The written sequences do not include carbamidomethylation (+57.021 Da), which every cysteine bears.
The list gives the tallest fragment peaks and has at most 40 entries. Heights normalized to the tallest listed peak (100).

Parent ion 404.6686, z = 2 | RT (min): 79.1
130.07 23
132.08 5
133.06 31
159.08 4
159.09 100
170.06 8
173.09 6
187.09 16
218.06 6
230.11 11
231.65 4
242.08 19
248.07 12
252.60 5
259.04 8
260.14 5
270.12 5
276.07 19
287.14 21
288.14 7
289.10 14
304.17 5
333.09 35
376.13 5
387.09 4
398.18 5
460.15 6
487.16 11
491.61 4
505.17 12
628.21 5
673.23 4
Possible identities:
1. DCGATWV	75%
2. something else	25%
Precursor neutral mass: 807.323 Da
Explained peaks: {"immonium W": 159.09, "AT internal": 173.09, "CG internal": 218.06, "GAT internal": 230.11, "a2": 248.07, "TW-CO internal": 260.14, "TW-H2O internal": 270.12, "b2": 276.07, "TW internal": 288.14, "CGA internal": 289.10, "y2": 304.17, "b3": 333.09, "b5-H2O": 487.16, "b5": 505.17, "b6-H2O": 673.23}

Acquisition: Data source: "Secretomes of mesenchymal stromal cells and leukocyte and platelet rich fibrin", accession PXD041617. Species: Homo sapiens. Recorded for this sample: material: L-PRF conditioned medium; extract: conditioned medium, 3 kDa ultrafiltration. Protease used: trypsin. The spectra come from LTQ Orbitrap Elite, and fragmentation was by HCD.